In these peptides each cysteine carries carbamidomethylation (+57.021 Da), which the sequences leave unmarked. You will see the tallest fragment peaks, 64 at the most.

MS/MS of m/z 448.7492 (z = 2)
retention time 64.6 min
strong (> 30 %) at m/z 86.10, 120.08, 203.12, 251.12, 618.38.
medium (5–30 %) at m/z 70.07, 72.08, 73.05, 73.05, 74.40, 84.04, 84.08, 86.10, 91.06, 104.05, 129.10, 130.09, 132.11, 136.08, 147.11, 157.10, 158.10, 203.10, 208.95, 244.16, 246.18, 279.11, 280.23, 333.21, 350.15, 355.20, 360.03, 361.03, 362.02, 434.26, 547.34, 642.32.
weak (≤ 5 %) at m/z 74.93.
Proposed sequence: FMAITSVK (99%)
Elemental formula: C41H69N9O11S | Calculated mass: 895.4837 Da | Precursor error: +0.1 ppm | Bond coverage: 6 of 7 | Source protein: Sodium/proline symporter (BATR1942_20250, A0ABN3ZG31) | Protein's organism: Bacillus atrophaeus
Labelled peaks: 72.08 imm. V, 84.08 imm. K-NH3, 86.10 imm. L/I, 104.05 imm. M, 120.08 imm. F, 129.10 y1-H2O+, 130.09 y1-NH3+, 147.11 y1+, 246.18 y2+, 251.12 a2+, 279.11 b2+, 333.21 y3+, 350.15 b3+, 434.26 y4+, 547.34 y5+, 618.38 y6+

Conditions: Biological source: Bacillus atrophaeus ATCC 9372. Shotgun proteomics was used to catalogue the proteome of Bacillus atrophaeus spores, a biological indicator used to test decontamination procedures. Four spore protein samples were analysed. Experimental condition: strain: ATCC 9372; material: spores; extract: SDS-PAGE single band, trypsin digest. The digest was prepared with trypsin. Spectra from Q Exactive HF.